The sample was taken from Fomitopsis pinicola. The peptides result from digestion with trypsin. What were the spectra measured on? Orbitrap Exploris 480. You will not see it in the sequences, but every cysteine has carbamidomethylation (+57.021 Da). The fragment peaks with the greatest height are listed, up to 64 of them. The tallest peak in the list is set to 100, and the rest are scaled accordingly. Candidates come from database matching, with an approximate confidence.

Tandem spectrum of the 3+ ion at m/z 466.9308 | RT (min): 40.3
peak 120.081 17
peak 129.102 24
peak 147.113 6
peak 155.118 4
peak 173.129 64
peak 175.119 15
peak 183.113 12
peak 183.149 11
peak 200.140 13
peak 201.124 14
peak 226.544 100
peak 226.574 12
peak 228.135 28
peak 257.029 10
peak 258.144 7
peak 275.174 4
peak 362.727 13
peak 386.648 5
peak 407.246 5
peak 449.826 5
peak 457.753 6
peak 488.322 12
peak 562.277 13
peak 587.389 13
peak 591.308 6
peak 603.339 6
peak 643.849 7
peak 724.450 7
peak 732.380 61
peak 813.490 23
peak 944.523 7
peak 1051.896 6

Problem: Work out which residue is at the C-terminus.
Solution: Lysine [K].

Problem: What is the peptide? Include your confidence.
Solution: INLNMPIKAEQK - 99%

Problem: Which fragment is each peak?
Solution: 147.113 -> y1 +K; 275.174 -> y2 +Q; 603.339 -> y5 +KAE; 813.490 -> y7 +PI; 407.246 -> y7^2; 944.523 -> y8 +M; 228.135 -> b2 +IN; 129.102 -> y1-18; 258.144 -> y2-17; 200.140 -> a2